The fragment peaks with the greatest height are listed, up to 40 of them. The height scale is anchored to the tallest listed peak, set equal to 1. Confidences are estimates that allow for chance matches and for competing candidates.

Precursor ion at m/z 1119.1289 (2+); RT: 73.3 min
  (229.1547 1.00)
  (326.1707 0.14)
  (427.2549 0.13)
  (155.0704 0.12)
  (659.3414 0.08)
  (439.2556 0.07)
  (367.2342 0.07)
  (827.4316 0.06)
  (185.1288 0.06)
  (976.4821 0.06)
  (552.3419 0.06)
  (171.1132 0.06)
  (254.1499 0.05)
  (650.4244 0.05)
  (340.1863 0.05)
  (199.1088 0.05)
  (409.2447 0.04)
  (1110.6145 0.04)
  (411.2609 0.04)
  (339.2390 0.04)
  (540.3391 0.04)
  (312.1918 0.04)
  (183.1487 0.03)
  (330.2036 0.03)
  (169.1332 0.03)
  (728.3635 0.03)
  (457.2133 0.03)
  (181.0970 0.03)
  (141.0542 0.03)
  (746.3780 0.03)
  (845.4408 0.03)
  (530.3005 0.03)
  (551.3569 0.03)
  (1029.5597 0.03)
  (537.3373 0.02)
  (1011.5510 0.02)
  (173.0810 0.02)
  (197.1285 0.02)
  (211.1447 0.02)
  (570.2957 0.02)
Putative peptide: AIVPVGVYETVMPLDILPTPL
Posterior probability: 90%
Next best: none in contention
Modifications: none; Formula: C106H173N21O29S; Bonds covered: 7 of 20; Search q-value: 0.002; Protein match: Na(+)-translocating NADH-quinone reductase subunit A (nqrA, A0A177NBG3); Location: 374-394; Order not fixed by the main ion series: A1-I2, V3-G6, V7-T10, V11-I16, P20-L21
Fragment matches:
229.1547,y2
326.1707,PLD internal
427.2549,y4
439.2556,PLDI internal
185.1288,b2
552.3419,PLDIL internal
171.1132,PT-28 internal
254.1499,PVG internal
199.1088,PT internal
409.2447,y4-18
1110.6145,precursor-17^2
540.3391,y5
312.1918,y3-18
330.2036,y3
169.1332,VP-28 internal
457.2133,MPLD internal
181.0970,PT-18 internal
1029.5597,b10
537.3373,b6
1011.5510,b10-18
197.1285,VP internal
211.1447,y2-18

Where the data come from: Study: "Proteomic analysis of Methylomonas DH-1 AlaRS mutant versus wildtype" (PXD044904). Sample: Methylomonas sp. The study asks why a single-point mutation (L219M) in alanyl-tRNA synthetase raises lactate tolerance in the methanotroph Methylomonas sp. DH-1. Whole-cell proteomes of strains carrying wild-type AlaRS or AlaRS L219M were compared under normal growth and lactate stress. Recorded for this sample: strain: DH-1; material: cells; medium: nitrate mineral salts medium with 20% methane. The protease here was trypsin. Note that the data were acquired on Q Exactive Plus with HCD fragmentation.